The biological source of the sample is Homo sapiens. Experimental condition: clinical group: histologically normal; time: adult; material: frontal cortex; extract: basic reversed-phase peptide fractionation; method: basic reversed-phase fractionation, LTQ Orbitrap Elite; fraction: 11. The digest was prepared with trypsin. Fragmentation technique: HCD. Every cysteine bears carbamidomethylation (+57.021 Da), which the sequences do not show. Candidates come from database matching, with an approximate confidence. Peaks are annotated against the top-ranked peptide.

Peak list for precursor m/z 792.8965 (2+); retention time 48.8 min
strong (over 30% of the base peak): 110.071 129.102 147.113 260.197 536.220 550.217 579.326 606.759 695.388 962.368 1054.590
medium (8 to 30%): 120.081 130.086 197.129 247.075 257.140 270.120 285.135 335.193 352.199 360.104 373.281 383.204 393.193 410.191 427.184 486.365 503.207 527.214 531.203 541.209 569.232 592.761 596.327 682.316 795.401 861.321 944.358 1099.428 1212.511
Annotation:
ion	m/z
imm H	110.071
imm F	120.081
y1-18	129.102
y1-17	130.086
y1	147.113
b2	247.075
internal FH-28	257.140
y2	260.197
internal FH	285.135
internal THL	352.199
y3	373.281
y4	486.365
a4	503.207
b4	531.203
b9-18^2	541.209
b9^2	550.217
y10^2	596.327
b10^2	606.759
b7	861.321
b8-18	944.358
b8	962.368
y9	1054.590
b9	1099.428
b10	1212.511
Proposed peptide: MDFHSQDTHLILK
Confidence: very strong, 99%
PTMs: none | Precursor mass error: +1.2 ppm | Bonds covered: 9 of 12 | Protein: Centrosomal protein of 170 kDa protein B (CEP170B, Q9Y4F5) | Species: Homo sapiens | Stretches of unproven order: M1-D2, S5-D7